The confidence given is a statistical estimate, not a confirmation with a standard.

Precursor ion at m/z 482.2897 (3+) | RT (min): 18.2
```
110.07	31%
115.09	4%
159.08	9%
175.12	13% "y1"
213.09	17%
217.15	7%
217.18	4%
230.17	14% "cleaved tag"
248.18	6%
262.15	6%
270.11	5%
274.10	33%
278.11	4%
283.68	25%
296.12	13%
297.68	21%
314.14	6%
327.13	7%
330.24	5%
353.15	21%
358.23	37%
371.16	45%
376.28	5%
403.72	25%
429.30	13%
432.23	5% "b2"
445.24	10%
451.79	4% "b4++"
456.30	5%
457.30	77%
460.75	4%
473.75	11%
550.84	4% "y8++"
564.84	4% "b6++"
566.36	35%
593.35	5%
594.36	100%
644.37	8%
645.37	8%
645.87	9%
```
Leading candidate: [+229.1629]-DSLK[+229.1629]PEAAR - 90%
Error: +1.5 ppm; Share of listed intensity explained: 7%; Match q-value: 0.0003; Measured neutral mass: 1443.847 Da; Stretches of unproven order: L3-K4, P5-E6

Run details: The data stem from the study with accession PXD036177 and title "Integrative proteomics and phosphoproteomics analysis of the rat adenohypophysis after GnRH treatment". The biological material was derived from Rattus norvegicus. Sample details: material: adenohypophysis; multiplexed conditions: negative control and GnRH (gonadorelin) treated. Digestion enzyme: trypsin. Instrument: Q Exactive HF, HCD.